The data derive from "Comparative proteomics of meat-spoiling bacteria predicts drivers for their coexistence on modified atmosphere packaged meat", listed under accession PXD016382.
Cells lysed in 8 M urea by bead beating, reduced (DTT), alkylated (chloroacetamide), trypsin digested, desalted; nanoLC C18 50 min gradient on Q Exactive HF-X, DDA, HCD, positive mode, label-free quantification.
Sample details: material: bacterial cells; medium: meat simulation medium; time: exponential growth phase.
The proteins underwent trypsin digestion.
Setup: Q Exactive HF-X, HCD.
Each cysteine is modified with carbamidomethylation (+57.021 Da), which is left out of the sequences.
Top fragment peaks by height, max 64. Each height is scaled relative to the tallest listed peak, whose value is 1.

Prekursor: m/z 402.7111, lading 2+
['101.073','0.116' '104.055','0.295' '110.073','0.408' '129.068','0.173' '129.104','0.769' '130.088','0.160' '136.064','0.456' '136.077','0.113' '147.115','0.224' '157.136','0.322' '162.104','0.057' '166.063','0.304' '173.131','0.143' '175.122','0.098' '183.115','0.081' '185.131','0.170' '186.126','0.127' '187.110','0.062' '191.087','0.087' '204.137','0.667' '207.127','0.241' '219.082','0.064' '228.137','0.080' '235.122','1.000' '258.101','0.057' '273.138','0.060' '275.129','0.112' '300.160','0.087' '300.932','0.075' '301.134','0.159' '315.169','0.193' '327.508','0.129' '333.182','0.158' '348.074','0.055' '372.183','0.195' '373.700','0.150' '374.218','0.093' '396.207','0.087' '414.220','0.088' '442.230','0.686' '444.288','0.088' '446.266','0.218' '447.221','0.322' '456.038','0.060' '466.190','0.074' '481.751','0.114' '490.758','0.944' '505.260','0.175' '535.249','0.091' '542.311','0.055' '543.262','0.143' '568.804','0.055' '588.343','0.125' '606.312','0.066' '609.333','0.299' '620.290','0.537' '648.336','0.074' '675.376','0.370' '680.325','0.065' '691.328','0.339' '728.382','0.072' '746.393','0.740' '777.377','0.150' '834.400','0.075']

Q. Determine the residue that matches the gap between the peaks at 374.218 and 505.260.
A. Measured gap 131.042 versus residue mass 131.040: a match to methionine (M).

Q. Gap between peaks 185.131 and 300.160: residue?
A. Gap: 115.029 | Match: aspartate (D) | Residue mass: 115.027

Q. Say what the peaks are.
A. {"175.122": "y1 +R", "374.218": "y3 +AQ", "505.260": "y4 +M", "620.290": "y5 +D", "691.328": "y6 +A", "185.131": "b2 +LA", "300.160": "b3 +D", "157.136": "a2", "101.073": "imm(Q)", "104.055": "imm(M)"}

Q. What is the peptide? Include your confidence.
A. LADMAQR (0.98)
Apparently also in the isolation window: AGVPHHYLEGK (3+, m/z 403.22): b2 129.068, y1 147.115, y2 204.137, b3 228.137, y3 333.182, y4 446.266, y5 609.333, y6 746.393